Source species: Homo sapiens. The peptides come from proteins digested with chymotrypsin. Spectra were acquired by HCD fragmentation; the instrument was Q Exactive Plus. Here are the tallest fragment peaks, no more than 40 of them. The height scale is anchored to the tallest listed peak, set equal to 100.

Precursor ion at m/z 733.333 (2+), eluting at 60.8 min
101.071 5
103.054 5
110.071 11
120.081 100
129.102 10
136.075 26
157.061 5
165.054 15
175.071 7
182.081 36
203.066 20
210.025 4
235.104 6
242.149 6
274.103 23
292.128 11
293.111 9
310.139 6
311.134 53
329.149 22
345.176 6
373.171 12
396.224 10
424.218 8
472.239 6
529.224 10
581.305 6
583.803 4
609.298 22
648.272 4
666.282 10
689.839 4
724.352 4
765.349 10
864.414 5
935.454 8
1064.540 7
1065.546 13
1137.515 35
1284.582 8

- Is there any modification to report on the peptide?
  No, there is none to report.

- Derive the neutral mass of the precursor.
  The calculation (m/z − 1.00728) × 2 returns 1464.651 Da.

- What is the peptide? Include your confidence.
  SDAVVHPTNTDFY
Chance of being right: 99%
Other candidates: none

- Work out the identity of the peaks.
  182.081 (y1), 329.149 (y2), 203.066 (b2), 274.103 (b3), 373.171 (b4), 472.239 (b5), 609.298 (b6), 1137.515 (b11), 1284.582 (b12), 175.071 (a2), 345.176 (a4), 581.305 (a6), 529.224 (PTNTD internal), 110.071 (imm(H)), 120.081 (imm(F)), 136.075 (imm(Y))

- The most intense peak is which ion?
  mz=120.081; ion=imm(F); description=the immonium ion of phenylalanine

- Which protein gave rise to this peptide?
  Core histone macro-H2A.1 (MACROH2A1, O75367), residues 209 to 221.

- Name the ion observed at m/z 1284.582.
  mz=1284.582; ion=b12; description=the first 12 residues (SDAVVHPTNTDF), charge 1+

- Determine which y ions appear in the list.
  y1 and y2.